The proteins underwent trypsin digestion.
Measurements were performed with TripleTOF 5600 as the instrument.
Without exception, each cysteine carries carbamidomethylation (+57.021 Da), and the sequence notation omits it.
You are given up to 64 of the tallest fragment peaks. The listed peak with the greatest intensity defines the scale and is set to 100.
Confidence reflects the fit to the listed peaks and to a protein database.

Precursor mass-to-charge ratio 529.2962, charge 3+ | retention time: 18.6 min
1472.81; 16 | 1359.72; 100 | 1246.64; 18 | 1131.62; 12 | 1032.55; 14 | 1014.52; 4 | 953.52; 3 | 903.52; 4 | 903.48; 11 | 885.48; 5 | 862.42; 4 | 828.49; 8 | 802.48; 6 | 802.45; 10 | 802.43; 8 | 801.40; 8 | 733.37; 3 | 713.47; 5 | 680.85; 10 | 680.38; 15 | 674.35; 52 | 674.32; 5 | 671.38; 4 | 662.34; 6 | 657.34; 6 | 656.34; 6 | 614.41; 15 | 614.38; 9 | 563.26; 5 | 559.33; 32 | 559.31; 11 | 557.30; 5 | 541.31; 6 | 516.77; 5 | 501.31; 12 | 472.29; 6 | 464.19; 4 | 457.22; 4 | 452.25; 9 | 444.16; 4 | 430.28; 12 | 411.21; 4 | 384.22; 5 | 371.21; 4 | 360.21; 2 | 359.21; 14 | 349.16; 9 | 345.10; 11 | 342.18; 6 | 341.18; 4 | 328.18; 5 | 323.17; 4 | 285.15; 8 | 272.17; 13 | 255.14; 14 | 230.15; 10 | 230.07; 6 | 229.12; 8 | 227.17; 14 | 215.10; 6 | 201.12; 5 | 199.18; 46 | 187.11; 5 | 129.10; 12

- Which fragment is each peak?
  272.17: y2 +PR
359.21: y3 +S
472.29: y4 +I
559.33: y5 +S
674.35: y6 +N[Deamidated]
802.45: y7 +K
903.48: y8 +T
452.25: y8++
1032.55: y9 +E
516.77: y9++
1131.62: y10 +V
1246.64: y11 +D
1359.72: y12 +L
680.38: y12++
1472.81: y13 +I
227.17: b2 +LI
255.14: y2-NH3
341.18: y3-H2O
342.18: y3-NH3
541.31: y5-H2O
656.34: y6-H2O
657.34: y6-NH3
885.48: y8-H2O
1014.52: y9-H2O
557.30: y10-H2O++
671.38: y12-H2O++
199.18: a2
187.11: internal-DV-CO
201.12: internal-SI
215.10: internal-DV
229.12: internal-LD
328.18: internal-LDV
360.21: y3 iso1

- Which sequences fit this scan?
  {"LILDVETKN[Deamidated]SISPR": 0.99}

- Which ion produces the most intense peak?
  m/z 1359.72 is y12: the last 12 residues (LDVETKNSISPR), charge 1+.

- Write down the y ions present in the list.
  y2, y3, y4, y5, y6, y7, y8, y9, y10, y11, y12 and y13.

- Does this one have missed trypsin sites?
  1 left uncut: after K8.